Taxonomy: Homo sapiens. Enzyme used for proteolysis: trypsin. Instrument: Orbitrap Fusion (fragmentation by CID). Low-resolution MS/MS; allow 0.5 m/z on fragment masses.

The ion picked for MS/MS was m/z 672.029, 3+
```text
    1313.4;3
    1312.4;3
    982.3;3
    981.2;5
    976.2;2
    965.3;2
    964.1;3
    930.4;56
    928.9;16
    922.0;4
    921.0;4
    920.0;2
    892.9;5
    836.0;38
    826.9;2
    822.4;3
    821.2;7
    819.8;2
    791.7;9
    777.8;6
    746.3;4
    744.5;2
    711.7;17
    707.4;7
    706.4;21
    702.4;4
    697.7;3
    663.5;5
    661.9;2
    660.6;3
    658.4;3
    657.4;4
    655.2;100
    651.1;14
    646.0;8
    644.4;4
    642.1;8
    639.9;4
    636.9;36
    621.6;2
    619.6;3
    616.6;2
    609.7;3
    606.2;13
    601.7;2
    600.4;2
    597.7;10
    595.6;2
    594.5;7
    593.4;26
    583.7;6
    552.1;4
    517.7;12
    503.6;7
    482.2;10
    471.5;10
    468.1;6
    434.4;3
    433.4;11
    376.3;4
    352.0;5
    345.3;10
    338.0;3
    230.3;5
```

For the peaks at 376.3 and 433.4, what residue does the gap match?
The gap equals 57.1 and corresponds to glycine (G), which has a residue mass of 57.0.

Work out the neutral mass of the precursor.
It comes to 2013.065 Da, via (m/z − 1.00728) × 3.

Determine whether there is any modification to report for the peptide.
Yes, the peptide bears a TMT 6/10/11-plex tag on the N-terminus, a TMT 6/10/11-plex tag on K2, carbamidomethylation on C6, carbamidomethylation on C9 and a TMT 6/10/11-plex tag on K11.

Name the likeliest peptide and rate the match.
- [TMT6plex]-DK[TMT6plex]PYAC[Carbamidomethyl]DIC[Carbamidomethyl]GK[TMT6plex] 99%

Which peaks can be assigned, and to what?
345.3 → b1
376.3 → y1
433.4 → y2
434.4 → y2 iso1
482.2 → b4^2
517.7 → b5^2
593.4 → y3
594.5 → y3 iso1
597.7 → b6^2
646.0 → b7-H2O^2
655.2 → b7^2
706.4 → y4
707.4 → y4 iso1
711.7 → b8^2
791.7 → b9^2

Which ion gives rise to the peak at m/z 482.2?
For m/z 482.2, the assignment is b4^2: the first 4 residues (DKPY), charge 2+.